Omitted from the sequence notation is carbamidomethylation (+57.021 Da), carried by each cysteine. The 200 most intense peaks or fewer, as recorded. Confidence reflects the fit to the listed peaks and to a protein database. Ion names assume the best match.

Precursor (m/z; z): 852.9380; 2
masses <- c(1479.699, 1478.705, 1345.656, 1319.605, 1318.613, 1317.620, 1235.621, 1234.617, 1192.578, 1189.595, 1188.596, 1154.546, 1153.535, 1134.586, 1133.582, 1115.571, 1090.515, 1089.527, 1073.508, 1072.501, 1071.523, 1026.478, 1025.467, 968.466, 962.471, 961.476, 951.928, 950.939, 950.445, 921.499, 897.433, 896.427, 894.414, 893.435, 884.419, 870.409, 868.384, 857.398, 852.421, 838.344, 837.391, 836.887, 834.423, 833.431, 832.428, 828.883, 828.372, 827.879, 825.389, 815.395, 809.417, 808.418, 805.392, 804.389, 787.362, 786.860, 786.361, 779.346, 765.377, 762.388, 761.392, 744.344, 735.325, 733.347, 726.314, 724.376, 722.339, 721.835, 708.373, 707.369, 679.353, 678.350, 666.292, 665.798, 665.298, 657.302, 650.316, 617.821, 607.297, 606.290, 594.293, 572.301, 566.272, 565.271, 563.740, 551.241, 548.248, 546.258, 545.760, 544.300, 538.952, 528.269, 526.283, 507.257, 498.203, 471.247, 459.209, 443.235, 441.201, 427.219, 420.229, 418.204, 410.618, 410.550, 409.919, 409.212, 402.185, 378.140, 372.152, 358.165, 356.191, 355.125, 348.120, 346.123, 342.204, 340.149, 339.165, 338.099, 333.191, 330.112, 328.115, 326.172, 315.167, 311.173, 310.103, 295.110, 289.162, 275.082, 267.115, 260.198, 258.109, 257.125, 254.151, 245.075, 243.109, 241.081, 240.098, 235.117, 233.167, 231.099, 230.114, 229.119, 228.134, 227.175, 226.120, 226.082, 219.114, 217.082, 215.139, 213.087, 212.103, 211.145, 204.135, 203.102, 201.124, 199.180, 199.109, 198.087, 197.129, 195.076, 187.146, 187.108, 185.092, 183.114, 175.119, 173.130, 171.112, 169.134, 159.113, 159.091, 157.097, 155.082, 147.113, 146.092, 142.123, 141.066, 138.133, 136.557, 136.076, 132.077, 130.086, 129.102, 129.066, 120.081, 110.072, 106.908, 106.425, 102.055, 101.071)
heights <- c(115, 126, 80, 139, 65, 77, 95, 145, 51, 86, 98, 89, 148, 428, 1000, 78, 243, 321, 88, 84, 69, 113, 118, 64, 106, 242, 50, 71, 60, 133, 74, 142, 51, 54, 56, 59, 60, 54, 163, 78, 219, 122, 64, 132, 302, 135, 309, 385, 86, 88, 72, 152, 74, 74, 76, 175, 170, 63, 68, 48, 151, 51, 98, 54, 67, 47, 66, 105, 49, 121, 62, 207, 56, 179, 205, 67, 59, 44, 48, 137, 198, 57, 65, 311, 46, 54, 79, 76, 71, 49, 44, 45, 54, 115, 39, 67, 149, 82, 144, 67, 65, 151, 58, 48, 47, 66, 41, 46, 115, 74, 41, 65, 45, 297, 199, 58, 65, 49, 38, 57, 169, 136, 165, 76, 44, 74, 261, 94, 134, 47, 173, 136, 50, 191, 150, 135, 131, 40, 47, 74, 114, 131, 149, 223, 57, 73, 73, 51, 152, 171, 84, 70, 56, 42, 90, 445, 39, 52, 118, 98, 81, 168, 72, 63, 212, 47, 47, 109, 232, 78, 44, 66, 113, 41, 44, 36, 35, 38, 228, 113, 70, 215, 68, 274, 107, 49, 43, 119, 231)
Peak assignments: 147.113 y_1; 333.191 y_2; 420.229 y_3; 507.257 y_4; 594.293 y_5; 707.369 y_6; 808.418 y_7; 921.499 y_8; 1133.582 y_10; 1234.617 y_11; 617.821 y_11^2+; 1478.705 y_13; 227.175 b_2; 342.204 b_3; 471.247 b_4; 572.301 b_5; 129.102 y_1-18; 130.086 y_1-17; 1115.571 y_10-18; 1345.656 y_12-18; 199.180 a_2; 544.300 a_5; 326.172 internal-PDL; 328.115 internal-DET-18; 346.123 internal-DET; 427.219 internal-TPDL; 459.209 internal-LDET; 102.055 imm E; 159.091 imm W; 708.373 y_6 isotope; 809.417 y_7 isotope; 1134.586 y_10 isotope; 1235.621 y_11 isotope; 1479.699 y_13 isotope
Hits:
1. LLDETPDLTLSSSWK - near certain, 99%
Modifications: none
Molecular formula: C76H121N17O27
Matched intensity: 26%
Precursor neutral mass: 1703.861 Da
Residues whose order the peaks leave open: P6-D7

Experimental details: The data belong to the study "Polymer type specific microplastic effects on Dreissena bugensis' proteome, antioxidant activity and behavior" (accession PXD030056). Sample origin: Dreissena rostriformis bugensis. Conditions of this sample: material: digestive gland. Peptides were produced with trypsin as the protease. Acquisition instrument: Q Exactive HF-X.